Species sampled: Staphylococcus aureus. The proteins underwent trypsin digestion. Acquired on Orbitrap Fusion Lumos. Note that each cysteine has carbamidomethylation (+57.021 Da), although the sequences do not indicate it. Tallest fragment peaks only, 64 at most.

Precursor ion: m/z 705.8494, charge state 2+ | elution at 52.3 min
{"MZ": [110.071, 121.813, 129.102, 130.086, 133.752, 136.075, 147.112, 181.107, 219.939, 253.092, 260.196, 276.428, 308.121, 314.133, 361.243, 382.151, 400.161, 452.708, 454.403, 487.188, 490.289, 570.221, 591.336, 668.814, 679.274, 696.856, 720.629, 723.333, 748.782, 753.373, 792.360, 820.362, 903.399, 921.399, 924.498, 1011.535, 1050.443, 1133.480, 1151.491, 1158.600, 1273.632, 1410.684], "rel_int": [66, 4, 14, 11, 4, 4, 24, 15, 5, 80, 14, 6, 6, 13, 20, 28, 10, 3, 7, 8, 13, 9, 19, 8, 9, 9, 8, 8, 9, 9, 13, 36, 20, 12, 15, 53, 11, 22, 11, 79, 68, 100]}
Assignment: HDFSGYITETLK
Conf.: 0.99
Next best: n/a
Modified residues: none | Molecular formula: C64H95N15O21 | Calculated mass: 1409.6827 Da | Bonds covered: 9 of 11 | Taxon: Staphylococcus aureus | Measured neutral mass: 1409.684 Da | Order not shown by the fragments: G5-I7
Peaks accounted for: Imm-H (110.071), y1-H2O (129.102), y1-NH3 (130.086), Imm-Y (136.075), y1 (147.112), b2 (253.092), y2 (260.196), internal-SGY (308.121), y3 (361.243), b3-H2O (382.151), b3 (400.161), b4 (487.188), y4 (490.289), y5 (591.336), a7 (792.360), b7 (820.362), b8-H2O (903.399), b8 (921.399), y8 (924.498), y9 (1011.535), b9 (1050.443), b10-H2O (1133.480), b10 (1151.491), y10 (1158.600), y11 (1273.632), parent (1410.684)